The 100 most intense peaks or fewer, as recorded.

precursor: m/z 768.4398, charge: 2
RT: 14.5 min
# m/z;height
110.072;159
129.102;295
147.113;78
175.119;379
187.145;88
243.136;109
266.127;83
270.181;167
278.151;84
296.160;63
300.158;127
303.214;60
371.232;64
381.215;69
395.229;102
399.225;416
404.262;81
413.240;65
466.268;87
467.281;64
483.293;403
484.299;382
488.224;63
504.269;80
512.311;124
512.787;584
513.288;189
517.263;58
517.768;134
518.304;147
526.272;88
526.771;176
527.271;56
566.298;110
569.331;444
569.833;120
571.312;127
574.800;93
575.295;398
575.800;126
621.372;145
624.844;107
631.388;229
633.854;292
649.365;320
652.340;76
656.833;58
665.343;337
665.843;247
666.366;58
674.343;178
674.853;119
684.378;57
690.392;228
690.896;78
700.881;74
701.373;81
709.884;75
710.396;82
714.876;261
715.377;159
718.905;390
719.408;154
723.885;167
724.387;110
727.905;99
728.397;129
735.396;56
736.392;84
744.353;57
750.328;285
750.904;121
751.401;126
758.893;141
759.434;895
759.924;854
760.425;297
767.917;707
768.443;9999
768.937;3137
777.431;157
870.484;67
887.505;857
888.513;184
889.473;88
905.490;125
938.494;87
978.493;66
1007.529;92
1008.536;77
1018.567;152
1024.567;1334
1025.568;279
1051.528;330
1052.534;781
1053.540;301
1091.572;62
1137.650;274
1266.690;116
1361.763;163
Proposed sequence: VGLEIHQQLNTKR
Confidence: 0.99
Molecular formula: C66H114N22O20; Calculated mass: 1534.8580 Da; Error: +4.6 ppm; Backbone bonds with an ion: 12 of 12; Protein: Glutamyl-tRNA(Gln) amidotransferase subunit E (gatE, Q6LXT2); Organism: Methanococcus maripaludis; Order not fixed by the main ion series: none
Peak labels: 110.072 is imm(H) | 129.102 is a2 | 175.119 is y1 | 243.136 is int LE | 266.127 is int HQ | 270.181 is b3 | 300.158 is int GLE | 303.214 is y2 | 371.232 is a4 | 381.215 is b4-H2O | 399.225 is b4 | 404.262 is y3 | 413.240 is int GLEI | 504.269 is y8-NH3 2+ | 512.311 is b5 | 512.787 is y8 2+ | 513.288 is y8 2+ M+1 | 518.304 is y4 | 569.331 is y9 2+ | 569.833 is y9 2+ M+1 | 621.372 is a6 | 624.844 is y10-H2O 2+ | 631.388 is y5 | 633.854 is y10 2+ | 649.365 is b6 | 690.392 is y11 2+ | 690.896 is y11 2+ M+1 | 710.396 is y12-NH3 2+ | 718.905 is y12 2+ | 719.408 is y12 2+ M+1 | 759.924 is p-NH3 2+ | 760.425 is p-NH3 2+ M+1 | 768.443 is p 2+ | 777.431 is b7 | 870.484 is y7-NH3 | 887.505 is y7 | 888.513 is y7 M+1 | 905.490 is b8 | 1007.529 is y8-NH3 | 1008.536 is y8-NH3 M+1 | 1018.567 is b9 | 1024.567 is y8 | 1025.568 is y8 M+1 | 1137.650 is y9 | 1266.690 is y10 | 1361.763 is b12

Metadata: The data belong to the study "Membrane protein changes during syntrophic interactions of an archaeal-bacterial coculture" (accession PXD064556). The study covers Nitratidesulfovibrio vulgaris str. Hildenborough and Methanococcus maripaludis S2. Recorded for this sample: treatment: monoculture; material: whole cells; medium: CCMA medium, anaerobic, 37 °C; time: stationary phase. The protease used was trypsin. Spectra were recorded on Orbitrap Exploris 480 using HCD fragmentation.